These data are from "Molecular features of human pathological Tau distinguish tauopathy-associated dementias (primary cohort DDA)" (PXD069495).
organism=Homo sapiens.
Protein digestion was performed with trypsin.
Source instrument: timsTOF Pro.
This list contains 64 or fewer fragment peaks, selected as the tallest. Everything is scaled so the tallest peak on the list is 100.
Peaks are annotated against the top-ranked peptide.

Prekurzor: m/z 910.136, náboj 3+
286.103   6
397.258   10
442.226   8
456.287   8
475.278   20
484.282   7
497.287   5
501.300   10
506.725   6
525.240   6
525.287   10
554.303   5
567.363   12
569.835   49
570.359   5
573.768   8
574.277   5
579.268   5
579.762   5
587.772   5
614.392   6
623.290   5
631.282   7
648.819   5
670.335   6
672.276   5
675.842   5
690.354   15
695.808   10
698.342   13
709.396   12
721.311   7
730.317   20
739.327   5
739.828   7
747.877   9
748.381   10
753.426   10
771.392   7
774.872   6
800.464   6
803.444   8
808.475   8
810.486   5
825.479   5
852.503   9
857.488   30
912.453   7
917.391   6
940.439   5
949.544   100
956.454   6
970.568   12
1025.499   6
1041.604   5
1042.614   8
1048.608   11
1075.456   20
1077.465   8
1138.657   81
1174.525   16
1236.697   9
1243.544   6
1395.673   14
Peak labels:
m/z 501.300: y_5
m/z 614.392: y_6 +I
m/z 800.464: y_7 +W
m/z 857.488: y_8 +G
m/z 970.568: y_9 +L
m/z 1041.604: y_10 +A
m/z 1138.657: y_11 +P
m/z 569.835: y_11++
m/z 917.391: b_8
m/z 1075.456: b_10 +SA
m/z 1174.525: b_11 +V
m/z 587.772: b_11++
m/z 631.282: b_12++ +S
m/z 695.808: b_13++ +E
m/z 739.327: b_14++ +S
m/z 484.282: y_5-NH3
m/z 1243.544: b_12-H2O
m/z 730.317: b_14-H2O++
m/z 956.454: b_19-NH3++
m/z 739.828: b_14++ isotope
Putative peptide: GSNM[Oxidation]FNHLSAVSESIPALGWIAVSPK
Conf.: 95%
Other possibilities: -
PTMs: oxidation on M4; Chemical formula: C122H190N32O37S; Bonds covered: 13 of 25; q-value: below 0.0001; Source protein: Adenylyl cyclase-associated protein 2 (CAP2, P40123); Residues whose order the peaks leave open: G1-L8, S9-A10, A22-K26